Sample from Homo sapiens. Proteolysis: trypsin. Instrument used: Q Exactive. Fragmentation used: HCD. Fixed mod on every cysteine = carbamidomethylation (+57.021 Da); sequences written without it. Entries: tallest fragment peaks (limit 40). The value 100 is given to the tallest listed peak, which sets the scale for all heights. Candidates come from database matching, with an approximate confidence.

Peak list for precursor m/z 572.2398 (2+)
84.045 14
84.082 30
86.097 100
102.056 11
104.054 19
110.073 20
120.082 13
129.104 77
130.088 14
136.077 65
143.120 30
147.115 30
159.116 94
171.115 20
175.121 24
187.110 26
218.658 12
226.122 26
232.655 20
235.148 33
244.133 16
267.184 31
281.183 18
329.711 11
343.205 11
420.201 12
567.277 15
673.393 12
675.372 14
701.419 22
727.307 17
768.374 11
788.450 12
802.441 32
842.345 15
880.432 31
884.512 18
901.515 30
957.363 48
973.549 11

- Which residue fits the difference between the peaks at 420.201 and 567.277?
  Spacing 147.076 -> phenylalanine (F), residue mass 147.068.

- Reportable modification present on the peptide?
  Nope.

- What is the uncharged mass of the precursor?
  (m/z − 1.00728) × 2 = 1142.465 Da.

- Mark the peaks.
  m/z 159.116: a2
m/z 957.363: y8
m/z 187.110: b2
m/z 175.121: y1
m/z 104.054: imm(M)
m/z 727.307: y6
m/z 842.345: y7
m/z 567.277: y5
m/z 120.082: imm(F)
m/z 420.201: y4

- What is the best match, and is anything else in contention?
    SVDDCFGMGR (confidence 99%)